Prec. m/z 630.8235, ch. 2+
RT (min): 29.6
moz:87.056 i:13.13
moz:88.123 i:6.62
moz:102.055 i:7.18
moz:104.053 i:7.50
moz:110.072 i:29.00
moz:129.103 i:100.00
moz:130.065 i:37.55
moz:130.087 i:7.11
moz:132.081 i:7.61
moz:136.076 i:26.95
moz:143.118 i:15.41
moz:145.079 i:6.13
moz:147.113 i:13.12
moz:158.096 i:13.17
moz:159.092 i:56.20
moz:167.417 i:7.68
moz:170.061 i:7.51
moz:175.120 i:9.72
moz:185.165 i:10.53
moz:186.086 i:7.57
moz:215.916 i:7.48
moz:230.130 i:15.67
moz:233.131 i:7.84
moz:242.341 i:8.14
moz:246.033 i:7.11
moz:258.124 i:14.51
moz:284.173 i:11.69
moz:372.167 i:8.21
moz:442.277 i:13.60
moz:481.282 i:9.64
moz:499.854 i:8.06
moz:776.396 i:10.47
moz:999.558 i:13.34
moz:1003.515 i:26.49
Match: WANLSLEYHK (prob. 99%)
Modified residues: none
Precursor error: +2.0 ppm
Intensity explained: 62%
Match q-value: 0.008
Measured neutral mass: 1259.632 Da
Peak labels:
* 87.056 = imm N
* 102.055 = imm E
* 110.072 = imm H
* 129.103 = y1-18
* 130.087 = y1-17
* 136.076 = imm Y
* 147.113 = y1
* 159.092 = imm W
* 230.130 = a2
* 258.124 = b2
* 284.173 = y2
* 372.167 = b3
* 776.396 = y6
* 1003.515 = y8

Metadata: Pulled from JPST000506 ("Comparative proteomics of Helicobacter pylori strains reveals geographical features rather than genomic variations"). Experimental condition: organism: Helicobacter pylori. Digestion was done with trypsin.